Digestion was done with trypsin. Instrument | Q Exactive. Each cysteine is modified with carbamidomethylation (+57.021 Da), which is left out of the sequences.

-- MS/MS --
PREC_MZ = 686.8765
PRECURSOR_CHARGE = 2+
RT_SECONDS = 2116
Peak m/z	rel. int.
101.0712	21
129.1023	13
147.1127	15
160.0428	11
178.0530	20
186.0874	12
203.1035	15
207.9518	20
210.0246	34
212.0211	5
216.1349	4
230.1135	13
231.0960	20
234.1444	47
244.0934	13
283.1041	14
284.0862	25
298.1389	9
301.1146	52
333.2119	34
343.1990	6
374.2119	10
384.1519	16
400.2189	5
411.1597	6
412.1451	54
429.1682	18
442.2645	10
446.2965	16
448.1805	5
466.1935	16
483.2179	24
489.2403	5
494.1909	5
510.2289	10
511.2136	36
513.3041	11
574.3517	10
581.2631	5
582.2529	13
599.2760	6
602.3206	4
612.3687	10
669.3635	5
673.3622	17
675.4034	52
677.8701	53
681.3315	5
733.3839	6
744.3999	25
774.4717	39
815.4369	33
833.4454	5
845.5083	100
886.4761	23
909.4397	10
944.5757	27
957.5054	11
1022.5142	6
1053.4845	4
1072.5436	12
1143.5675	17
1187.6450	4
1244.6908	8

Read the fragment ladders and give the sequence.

Taking the precursor at m/z 686.8765 with its charge of 2+, we get a neutral mass of 1371.738 Da.

y ladder from the C-terminus, baseline water + proton = 19.018:
y1 147.1127: +128.0949 = K
y2 234.1444: +87.0317 = S
y3 333.2119: +99.0675 = V
y4 446.2965: +113.0846 = L/I
y5 574.3517: +128.0552 = Q
y6 675.4034: +101.0517 = T
y7 774.4717: +99.0683 = V
y8 845.5083: +71.0366 = A
y9 944.5757: +99.0674 = V
y11 1187.6450: +243.0693 = tentatively D + Q, or E + N, order unknown
From the final y ion to the whole peptide (MH+): 185.10 = tentatively G + K, order unknown

We read the b series from the N-terminus, starting from a proton (1.007):
b2 186.0874: +185.0801 = tentatively A + N, or G + Q, order unknown
b3 301.1146: +115.0272 = D
b4 429.1682: +128.0536 = Q
b6 599.2760: +170.1078 = tentatively A + V, or G + L/I, order unknown

These steps get as far as {185.0801}DQVAVTQLVSK, leaving the gaps open. I and L are not distinguished.

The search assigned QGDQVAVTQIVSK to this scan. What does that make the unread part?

185.0801 = QG (calculated 185.080)
Peptide mass: 1371.736 Da (calculated).

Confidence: very high
Annotation: 101.0712 a1 | 129.1023 y1-H2O | 147.1127 y1 | 186.0874 b2 | 216.1349 y2-H2O | 230.1135 int(TQ) | 234.1444 y2 | 244.0934 int(DQ) | 283.1041 b3-H2O | 284.0862 b3-NH3 | 301.1146 b3 | 333.2119 y3 | 343.1990 int(TQI) | 400.2189 int(AVTQ) | 411.1597 b4-H2O | 412.1451 b4-NH3 | 429.1682 b4 | 442.2645 int(VTQI) | 446.2965 y4 | 510.2289 b5-H2O | 511.2136 b5-NH3 | 574.3517 y5 | 581.2631 b6-H2O | 582.2529 b6-NH3 | 599.2760 b6 | 675.4034 y6 | 677.8701 p-H2O 2+ | 774.4717 y7 | 845.5083 y8 | 909.4397 b9-H2O | 944.5757 y9 | 1022.5142 b10-H2O | 1187.6450 y11 | 1244.6908 y12